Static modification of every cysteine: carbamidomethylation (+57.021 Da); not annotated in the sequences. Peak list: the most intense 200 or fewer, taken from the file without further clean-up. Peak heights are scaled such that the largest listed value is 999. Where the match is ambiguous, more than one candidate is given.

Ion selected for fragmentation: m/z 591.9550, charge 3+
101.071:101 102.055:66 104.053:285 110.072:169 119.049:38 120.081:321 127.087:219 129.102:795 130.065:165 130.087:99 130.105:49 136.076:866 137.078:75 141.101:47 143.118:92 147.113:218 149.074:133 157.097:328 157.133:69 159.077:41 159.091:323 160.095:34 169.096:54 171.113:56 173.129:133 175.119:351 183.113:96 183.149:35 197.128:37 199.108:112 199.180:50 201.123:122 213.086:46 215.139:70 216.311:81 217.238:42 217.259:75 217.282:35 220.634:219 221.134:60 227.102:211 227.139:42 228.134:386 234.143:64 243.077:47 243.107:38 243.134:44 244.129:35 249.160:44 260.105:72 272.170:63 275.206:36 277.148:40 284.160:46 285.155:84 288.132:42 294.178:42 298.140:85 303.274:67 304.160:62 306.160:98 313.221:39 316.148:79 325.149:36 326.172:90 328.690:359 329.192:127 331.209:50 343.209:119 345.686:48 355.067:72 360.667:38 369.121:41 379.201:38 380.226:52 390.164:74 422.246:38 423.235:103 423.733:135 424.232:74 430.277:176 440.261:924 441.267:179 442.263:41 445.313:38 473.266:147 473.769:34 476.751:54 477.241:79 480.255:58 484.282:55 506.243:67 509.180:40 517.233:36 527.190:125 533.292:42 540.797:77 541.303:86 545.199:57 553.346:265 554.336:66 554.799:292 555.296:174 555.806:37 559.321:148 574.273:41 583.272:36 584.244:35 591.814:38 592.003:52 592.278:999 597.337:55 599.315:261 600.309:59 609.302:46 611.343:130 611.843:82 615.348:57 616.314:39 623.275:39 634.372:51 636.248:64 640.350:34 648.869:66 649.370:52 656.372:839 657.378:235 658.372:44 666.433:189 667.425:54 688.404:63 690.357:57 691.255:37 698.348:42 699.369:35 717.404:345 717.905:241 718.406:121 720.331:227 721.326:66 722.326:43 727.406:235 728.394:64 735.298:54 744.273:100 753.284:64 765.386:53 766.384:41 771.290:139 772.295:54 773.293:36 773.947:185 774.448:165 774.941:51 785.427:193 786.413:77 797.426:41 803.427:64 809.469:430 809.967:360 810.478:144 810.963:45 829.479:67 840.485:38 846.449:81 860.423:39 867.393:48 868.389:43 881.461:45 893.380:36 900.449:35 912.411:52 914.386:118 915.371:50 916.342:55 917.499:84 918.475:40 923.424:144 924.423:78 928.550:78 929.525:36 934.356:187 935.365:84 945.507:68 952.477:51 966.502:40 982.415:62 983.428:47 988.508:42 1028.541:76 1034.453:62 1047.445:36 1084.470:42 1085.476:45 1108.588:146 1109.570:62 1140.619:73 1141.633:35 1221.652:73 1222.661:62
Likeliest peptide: EPCGTPEYLAPEVVGR
Estimated confidence: 99%
Modified residues: only the fixed ones; Elemental formula: C77H120N20O26S; Calculated mass: 1772.8403 Da; Share of listed intensity explained: 23%; Protein match: CaM kinase-like vesicle-associated protein (CAMKV, Q8NCB2); Species: Homo sapiens; Precursor neutral mass: 1772.843 Da
Fragment annotation:
136.076	imm Y
656.372	y6
328.690	y6++
175.119	y1
657.378	y6 isotope
727.406	y7
227.102	b2
934.356	b8
430.277	y4
559.321	y5
771.290	b7
329.192	y6++ isotope
527.190	b5-H2O
199.108	a2
326.172	int(PEV)
541.303	y5-H2O
298.140	int(APE)
935.365	b8 isotope
137.078	imm Y isotope
390.164	int(PEY)
102.055	a1
753.284	b7-H2O
545.199	b5
916.342	b8-H2O
772.295	b7 isotope
765.386	y14-H2O++
331.209	y3
369.121	b3-H2O
840.485	y8
1047.445	b9
773.293	b7 2nd isotope

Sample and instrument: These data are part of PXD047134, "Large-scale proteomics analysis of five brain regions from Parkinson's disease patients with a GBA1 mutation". Biological source: Homo sapiens. Tissue lysed in 5% SDS, S-Trap digestion with trypsin, nanoUPLC C18 (T3 HSS) 150 min gradient, Q Exactive HFX, data-dependent acquisition Top20. Sample details: material: brain tissue; clinical group: idiopathic Parkinson's disease. The peptides result from digestion with trypsin. The data were collected using HCD fragmentation.